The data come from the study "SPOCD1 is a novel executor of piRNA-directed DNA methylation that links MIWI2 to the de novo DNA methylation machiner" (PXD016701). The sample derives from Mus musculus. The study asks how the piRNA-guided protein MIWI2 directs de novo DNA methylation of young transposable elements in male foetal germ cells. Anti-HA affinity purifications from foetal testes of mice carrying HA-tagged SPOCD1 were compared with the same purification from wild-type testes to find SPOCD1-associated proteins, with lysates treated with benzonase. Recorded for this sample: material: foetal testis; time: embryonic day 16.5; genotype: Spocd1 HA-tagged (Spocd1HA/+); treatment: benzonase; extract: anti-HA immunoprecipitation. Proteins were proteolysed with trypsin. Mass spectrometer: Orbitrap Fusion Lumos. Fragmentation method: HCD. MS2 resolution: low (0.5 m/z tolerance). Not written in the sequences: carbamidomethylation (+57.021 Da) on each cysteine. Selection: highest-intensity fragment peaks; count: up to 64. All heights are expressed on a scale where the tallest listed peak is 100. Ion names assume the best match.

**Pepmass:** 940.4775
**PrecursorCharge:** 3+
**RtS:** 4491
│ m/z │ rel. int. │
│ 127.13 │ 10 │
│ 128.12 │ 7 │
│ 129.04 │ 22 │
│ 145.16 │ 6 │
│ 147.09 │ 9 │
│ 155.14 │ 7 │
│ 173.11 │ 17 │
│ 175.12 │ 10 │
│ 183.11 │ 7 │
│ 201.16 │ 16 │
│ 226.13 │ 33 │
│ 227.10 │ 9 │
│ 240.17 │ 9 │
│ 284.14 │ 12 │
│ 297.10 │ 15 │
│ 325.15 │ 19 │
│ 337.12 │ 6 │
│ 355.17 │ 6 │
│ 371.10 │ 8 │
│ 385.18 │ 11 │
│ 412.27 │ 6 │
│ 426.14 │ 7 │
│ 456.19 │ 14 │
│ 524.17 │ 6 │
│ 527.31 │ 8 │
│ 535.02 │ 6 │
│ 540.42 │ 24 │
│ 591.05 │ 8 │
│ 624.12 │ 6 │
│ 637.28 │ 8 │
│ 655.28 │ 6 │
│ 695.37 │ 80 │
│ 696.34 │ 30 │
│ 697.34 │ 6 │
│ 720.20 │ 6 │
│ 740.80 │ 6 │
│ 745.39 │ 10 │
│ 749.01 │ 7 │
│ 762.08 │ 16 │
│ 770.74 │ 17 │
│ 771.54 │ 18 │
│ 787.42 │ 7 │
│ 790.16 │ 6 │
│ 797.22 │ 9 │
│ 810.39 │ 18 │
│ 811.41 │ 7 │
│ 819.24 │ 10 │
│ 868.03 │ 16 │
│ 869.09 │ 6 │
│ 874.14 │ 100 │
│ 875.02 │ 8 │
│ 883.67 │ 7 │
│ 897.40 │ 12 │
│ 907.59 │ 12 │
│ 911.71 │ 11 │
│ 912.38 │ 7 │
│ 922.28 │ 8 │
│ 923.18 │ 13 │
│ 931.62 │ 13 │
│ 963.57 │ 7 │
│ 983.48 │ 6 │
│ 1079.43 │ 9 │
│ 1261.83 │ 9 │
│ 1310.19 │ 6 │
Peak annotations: 175.12 [y(1)+] | 456.19 [y(4)+] | 527.31 [y(5)+] | 695.37 [y(7)+] | 810.39 [y(8)+] | 1079.43 [y(11)+] | 540.42 [y(11)++] | 819.24 [y(16)++] | 883.67 [y(17)++] | 912.38 [y(18)++] | 1261.83 [y(25)++] | 1310.19 [y(26)++] | 874.14 [y(26)+++] | 907.59 [y(27)+++] | 201.16 [b(2)+] | 355.17 [b(4)+] | 426.14 [b(5)+] | 183.11 [b(2)-H2O+] | 337.12 [b(4)-H2O+] | 173.11 [a(2)+] | 696.34 [y(7)+ isotope]
Candidate peptides: {"VTPGAVSQEQGQSLEKTPGDDPAAPLAR": "99%"}
Modifications: none
Calculated mass: 2818.4097 Da
Precursor error: +0.3 ppm
Share of listed intensity explained: 48%
Bond coverage: 14 of 27
Source protein: Peroxynitrite isomerase THAP4 (Thap4, Q6P3Z3)
Neutral mass: 2818.411 Da
Residues whose order the peaks leave open: V6-Q10, S13-T17, P18-D20, P22-A23, P25-A27